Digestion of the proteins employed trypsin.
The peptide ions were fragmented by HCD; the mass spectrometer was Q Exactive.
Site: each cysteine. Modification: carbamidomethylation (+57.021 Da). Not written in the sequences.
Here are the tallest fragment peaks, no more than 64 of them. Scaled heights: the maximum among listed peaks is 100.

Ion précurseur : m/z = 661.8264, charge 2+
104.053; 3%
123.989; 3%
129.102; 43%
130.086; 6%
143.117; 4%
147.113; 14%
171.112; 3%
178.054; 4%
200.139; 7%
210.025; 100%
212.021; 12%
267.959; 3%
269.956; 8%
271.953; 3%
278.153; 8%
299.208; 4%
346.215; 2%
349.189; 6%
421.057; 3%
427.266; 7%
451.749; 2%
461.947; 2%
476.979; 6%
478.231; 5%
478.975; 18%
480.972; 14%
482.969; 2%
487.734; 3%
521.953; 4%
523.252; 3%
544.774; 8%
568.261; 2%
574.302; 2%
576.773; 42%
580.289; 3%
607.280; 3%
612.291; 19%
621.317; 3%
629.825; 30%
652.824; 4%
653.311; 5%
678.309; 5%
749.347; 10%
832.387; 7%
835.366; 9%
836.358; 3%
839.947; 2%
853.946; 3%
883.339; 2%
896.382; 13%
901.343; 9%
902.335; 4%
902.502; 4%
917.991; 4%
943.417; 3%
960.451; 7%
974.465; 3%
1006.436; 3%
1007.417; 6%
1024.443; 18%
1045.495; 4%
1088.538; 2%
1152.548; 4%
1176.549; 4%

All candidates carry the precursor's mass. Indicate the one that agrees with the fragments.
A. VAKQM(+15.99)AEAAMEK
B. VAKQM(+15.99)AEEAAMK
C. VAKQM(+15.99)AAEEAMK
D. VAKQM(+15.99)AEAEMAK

C

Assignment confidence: almost certain, 99%
Ions assigned: imm M at 104.053, y1-H2O+ at 129.102, y1-NH3+ at 130.086, a2+ at 143.117, y1+ at 147.113, b2+ at 171.112, y2+ at 278.153, b3+ at 299.208, y3+ at 349.189, b4+ at 427.266, y4+ at 478.231, b9++ at 487.734, b10++ at 523.252, y10-CH4SO++ at 544.774, y10-NH3++ at 568.261, b5+ at 574.302, y10++ at 576.773, y11-CH4SO++ at 580.289, y5+ at 607.280, y11++ at 612.291, precursor-CH4SO++ at 629.825, precursor-H2O++ at 652.824, precursor-NH3++ at 653.311, y6+ at 678.309, y7+ at 749.347, y8-CH4SO+ at 832.387, y8+ at 896.382, y9-CH4SO+ at 960.451, b9+ at 974.465, y9-H2O+ at 1006.436, y9-NH3+ at 1007.417, y9+ at 1024.443, b10+ at 1045.495, y10-CH4SO+ at 1088.538, y10+ at 1152.548, b11+ at 1176.549